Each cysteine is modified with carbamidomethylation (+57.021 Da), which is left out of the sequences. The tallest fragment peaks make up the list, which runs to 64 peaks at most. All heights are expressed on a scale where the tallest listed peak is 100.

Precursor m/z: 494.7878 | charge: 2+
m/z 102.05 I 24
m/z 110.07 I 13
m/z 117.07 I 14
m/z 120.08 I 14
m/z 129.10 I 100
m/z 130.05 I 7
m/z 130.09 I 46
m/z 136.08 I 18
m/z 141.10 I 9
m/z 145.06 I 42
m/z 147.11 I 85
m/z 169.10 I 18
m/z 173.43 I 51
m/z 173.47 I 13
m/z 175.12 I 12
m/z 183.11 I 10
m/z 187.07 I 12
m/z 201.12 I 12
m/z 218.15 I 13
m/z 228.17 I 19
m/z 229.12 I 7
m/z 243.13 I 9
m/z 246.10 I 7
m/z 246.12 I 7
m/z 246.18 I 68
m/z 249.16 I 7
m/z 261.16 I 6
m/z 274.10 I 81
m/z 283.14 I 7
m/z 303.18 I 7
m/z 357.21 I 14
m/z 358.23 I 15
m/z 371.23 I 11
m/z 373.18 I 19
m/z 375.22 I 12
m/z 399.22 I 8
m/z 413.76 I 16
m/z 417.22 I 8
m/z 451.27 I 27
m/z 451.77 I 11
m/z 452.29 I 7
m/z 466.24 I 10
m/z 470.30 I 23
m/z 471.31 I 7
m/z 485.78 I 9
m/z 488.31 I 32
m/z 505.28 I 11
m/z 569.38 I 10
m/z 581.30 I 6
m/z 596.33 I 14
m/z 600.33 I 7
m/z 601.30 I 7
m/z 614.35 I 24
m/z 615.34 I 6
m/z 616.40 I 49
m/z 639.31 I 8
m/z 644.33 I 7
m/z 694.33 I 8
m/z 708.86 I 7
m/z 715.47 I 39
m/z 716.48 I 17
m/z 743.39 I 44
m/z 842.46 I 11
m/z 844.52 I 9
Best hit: SGEVKLEVK
Confidence: very strong
Elemental formula: C43H77N11O15
Calculated mass: 987.5601 Da
Bonds covered: 8 of 8
Labelled peaks: 129.10 = y1-H2O+; 147.11 = y1+; 274.10 = b3+; 246.18 = y2+; 616.40 = y5+; 130.09 = y1-NH3+; 743.39 = b7+; 145.06 = b2+; 715.47 = y6+; 488.31 = y4+; 451.27 = y8++; 102.05 = immonium E; 614.35 = b6+; 470.30 = y4-H2O+; 228.17 = y2-H2O+; 413.76 = y7-H2O++; 358.23 = y6++; 357.21 = y3-H2O+; 117.07 = a2+; 375.22 = y3+; 201.12 = int. EV-CO; 187.07 = int. GE; 371.23 = int. KLE; 842.46 = b8+; 243.13 = int. LE; 844.52 = y7+; 485.78 = precursor-H2O++; 229.12 = int. EV

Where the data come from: Source species: Fusobacterium nucleatum subsp. nucleatum ATCC 23726. Experimental condition: strain: ATCC 23726. The protease here was trypsin. Fragmentation: HCD; instrument: Orbitrap Fusion.